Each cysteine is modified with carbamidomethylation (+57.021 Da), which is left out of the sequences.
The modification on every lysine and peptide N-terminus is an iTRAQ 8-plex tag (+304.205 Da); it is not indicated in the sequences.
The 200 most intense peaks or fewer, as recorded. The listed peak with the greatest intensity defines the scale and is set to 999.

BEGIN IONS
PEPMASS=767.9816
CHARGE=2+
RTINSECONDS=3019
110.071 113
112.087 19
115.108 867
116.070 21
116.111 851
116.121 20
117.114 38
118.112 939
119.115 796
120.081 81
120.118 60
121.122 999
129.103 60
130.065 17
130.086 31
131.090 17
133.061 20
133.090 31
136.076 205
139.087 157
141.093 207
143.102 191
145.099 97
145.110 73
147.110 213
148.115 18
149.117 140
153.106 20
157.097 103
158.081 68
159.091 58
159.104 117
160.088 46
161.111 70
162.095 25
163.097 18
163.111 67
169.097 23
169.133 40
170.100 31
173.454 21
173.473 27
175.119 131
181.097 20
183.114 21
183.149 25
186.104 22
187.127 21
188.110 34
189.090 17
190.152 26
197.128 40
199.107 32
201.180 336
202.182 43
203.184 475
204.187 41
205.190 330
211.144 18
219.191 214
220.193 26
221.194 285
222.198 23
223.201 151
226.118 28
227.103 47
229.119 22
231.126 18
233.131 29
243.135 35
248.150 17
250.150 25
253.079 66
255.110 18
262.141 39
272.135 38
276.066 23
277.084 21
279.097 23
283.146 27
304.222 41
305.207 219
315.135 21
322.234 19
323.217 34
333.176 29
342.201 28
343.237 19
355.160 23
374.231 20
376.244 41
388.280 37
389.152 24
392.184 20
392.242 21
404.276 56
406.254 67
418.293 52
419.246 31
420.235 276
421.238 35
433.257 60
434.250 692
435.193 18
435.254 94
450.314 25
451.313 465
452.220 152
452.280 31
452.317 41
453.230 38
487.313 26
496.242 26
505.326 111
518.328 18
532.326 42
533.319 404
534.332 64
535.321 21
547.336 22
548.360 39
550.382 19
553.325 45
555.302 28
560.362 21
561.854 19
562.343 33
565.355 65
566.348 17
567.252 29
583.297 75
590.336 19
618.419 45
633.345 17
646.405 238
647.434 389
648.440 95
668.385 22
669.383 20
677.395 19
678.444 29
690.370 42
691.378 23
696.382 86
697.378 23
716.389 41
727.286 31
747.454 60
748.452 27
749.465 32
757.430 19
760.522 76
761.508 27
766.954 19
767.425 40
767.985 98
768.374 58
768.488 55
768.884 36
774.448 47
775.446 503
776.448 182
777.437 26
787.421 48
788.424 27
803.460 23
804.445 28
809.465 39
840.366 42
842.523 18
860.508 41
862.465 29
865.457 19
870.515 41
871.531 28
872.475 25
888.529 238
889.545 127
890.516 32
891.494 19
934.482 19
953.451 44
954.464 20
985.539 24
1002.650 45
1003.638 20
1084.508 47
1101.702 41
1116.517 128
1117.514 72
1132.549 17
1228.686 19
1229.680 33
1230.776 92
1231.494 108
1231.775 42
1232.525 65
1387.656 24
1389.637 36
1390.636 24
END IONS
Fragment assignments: 115.108 is tag reporter, 116.111 is tag reporter, 116.121 is tag reporter, 117.114 is tag reporter, 118.112 is tag reporter, 119.115 is tag reporter, 120.118 is tag reporter, 121.122 is tag reporter, 342.201 is int VIE, 406.254 is a1, 434.250 is b1, 435.254 is b1 13C, 451.313 is y1, 452.317 is y1 13C, 505.326 is a2, 533.319 is b2, 550.382 is y2, 618.419 is a3, 646.405 is b3, 647.434 is y3, 648.440 is y3 13C, 747.454 is a4, 748.452 is a4 13C, 757.430 is b4-H2O, 760.522 is y4, 767.985 is p²⁺, 768.488 is p²⁺ 13C, 775.446 is b4, 776.448 is b4 13C, 870.515 is b5-H2O, 888.529 is b5, 889.545 is y5, 1002.650 is y6, 1101.702 is y7
Likeliest peptide: EVIELPVK - 0.95
Modified residues: only the fixed ones
Elemental formula: C57[13C]14H123N15[15N]2O19
Precursor mass error: -6.8 ppm
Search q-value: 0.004
Order not shown by the fragments: none

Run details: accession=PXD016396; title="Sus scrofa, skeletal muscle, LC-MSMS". The origin of the sample is Sus scrofa domesticus. The sample: run type: fraction series; strain: Duroc x Landrace x Large White crossbred; material: longissimus dorsi skeletal muscle; multiplexed diets: control (1.31% lysine), lysine deficiency (0.83% lysine), lysine rescue, pooled reference; fraction: 12. Enzyme used for proteolysis: trypsin. Instrument used: Orbitrap Fusion. Fragmentation used: HCD.